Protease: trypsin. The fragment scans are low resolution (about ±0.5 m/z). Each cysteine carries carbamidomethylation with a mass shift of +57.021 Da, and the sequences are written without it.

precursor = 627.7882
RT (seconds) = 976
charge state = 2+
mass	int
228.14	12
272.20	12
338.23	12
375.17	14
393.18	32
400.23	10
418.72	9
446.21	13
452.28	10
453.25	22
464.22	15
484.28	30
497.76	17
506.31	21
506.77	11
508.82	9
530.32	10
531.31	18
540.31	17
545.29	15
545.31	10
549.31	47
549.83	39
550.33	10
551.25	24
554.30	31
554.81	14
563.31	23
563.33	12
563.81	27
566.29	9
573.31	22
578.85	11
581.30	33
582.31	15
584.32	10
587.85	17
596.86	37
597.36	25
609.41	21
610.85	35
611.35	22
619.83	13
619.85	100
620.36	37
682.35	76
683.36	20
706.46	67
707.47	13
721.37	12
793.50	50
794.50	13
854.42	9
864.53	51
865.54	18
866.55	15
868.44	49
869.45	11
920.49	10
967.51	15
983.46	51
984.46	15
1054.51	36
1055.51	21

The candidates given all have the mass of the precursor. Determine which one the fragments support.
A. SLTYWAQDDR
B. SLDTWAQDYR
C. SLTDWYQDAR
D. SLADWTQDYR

D, i.e. SLADWTQDYR. In terms of matched b and y ions, the counts are 2 for A, 5 for B, 2 for C and 10 for D.

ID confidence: confident, 99%
Peaks accounted for:
  272.20 b3
  338.23 y2
  453.25 y3
  545.29 a5
  563.31 y4-18
  573.31 b5
  581.30 y4
  582.31 y4 M+1
  584.32 y9^2
  682.35 y5
  683.36 y5 M+1
  868.44 y6
  869.45 y6 M+1
  983.46 y7
  984.46 y7 M+1
  1054.51 y8
  1055.51 y8 M+1